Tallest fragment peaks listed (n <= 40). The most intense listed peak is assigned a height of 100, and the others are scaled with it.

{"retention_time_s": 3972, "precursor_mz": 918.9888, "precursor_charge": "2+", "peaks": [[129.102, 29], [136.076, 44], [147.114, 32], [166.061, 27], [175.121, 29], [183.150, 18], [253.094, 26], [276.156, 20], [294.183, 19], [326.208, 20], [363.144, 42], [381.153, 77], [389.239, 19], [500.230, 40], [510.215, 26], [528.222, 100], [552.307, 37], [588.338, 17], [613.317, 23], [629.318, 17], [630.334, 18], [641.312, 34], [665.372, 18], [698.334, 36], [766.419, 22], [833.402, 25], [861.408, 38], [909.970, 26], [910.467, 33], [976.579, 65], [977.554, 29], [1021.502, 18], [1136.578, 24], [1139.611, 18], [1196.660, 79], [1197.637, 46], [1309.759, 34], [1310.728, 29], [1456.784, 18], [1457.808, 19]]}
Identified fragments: 129.102 is y1-H2O | 136.076 is Y immonium | 147.114 is y1 | 166.061 is b1 | 253.094 is b2 | 276.156 is y2 | 363.144 is b3-H2O | 381.153 is b3 | 389.239 is y3 | 500.230 is a4 | 510.215 is b4-H2O | 528.222 is b4 | 552.307 is y4 | 588.338 is internal PITLY | 641.312 is b5 | 698.334 is b6 | 766.419 is y6 | 909.970 is precursor-H2O++ | 910.467 is precursor-NH3++ | 976.579 is y8 | 1196.660 is y10 | 1309.759 is y11 | 1456.784 is y12
Candidate peptides:
1. [Formyl]-HSQFIGYPITLYLEK (0.75)
2. [Formyl]-HSQFLGYPITLYLEK (0.15)
Measured neutral mass: 1835.963 Da

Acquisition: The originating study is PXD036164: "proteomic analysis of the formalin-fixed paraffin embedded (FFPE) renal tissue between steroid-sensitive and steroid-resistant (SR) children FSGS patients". The sample under study is from Homo sapiens. Experimental condition: material: kidney biopsy, formalin-fixed paraffin-embedded; clinical group: focal segmental glomerulosclerosis (children). The proteins underwent trypsin digestion. Mass spectrometer Q Exactive HF, fragmentation HCD.